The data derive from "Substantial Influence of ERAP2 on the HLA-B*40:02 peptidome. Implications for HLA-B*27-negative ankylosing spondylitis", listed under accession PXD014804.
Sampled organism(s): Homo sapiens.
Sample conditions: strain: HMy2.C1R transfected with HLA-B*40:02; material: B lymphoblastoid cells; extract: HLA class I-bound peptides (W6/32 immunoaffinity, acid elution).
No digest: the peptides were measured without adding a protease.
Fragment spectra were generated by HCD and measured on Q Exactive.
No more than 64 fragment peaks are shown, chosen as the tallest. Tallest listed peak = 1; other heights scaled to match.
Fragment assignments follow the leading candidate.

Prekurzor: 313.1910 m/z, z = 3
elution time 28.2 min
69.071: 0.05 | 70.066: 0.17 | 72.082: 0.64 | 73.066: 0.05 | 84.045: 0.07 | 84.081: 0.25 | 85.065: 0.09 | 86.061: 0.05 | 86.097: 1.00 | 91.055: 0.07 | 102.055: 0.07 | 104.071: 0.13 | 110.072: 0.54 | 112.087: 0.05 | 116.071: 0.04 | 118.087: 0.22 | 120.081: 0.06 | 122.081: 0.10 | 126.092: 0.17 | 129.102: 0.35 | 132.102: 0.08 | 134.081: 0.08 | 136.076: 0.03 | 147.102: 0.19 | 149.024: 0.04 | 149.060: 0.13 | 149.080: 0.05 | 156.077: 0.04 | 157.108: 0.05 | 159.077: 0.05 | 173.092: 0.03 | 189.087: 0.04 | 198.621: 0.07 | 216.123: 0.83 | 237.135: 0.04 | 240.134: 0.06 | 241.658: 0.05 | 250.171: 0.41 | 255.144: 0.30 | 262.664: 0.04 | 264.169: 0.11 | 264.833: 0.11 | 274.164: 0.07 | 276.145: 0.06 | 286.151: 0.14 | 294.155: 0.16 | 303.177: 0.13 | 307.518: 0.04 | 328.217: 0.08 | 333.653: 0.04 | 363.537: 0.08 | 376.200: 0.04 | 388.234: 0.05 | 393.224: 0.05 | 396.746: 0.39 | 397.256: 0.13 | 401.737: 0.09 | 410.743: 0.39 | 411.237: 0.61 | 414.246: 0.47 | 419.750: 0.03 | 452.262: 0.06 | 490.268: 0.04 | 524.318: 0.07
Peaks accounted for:
m/z 118.087: y1 +V
m/z 255.144: y2 +H
m/z 411.237: y4 +GV
m/z 524.318: y5 +I
m/z 262.664: y5(2+)
m/z 286.151: b2 +RE
m/z 414.246: b3 +K
m/z 264.169: b4(2+) +I
m/z 410.743: b7(2+) +GVH
m/z 237.135: y2-H2O
m/z 393.224: y4-H2O
m/z 198.621: b3-H2O(2+)
m/z 401.737: b7-H2O(2+)
m/z 307.518: prec-NH3(3+)
m/z 294.155: internal GVH
m/z 72.082: immonium V
m/z 84.045: immonium E-H2O
m/z 84.081: immonium K-NH3
m/z 86.097: immonium L/I
m/z 102.055: immonium E
m/z 110.072: immonium H
m/z 112.087: immonium R-NH3
Proposed sequence: REKIGVHV
Assignment confidence: firm
Mods: none
Elemental formula: C41H72N14O11
Calculated monoisotopic mass: 936.5505 Da
Mass error: +0.7 ppm
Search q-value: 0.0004
Observed mass: 936.551 Da
Stretches of unproven order: R1-E2, G5-V6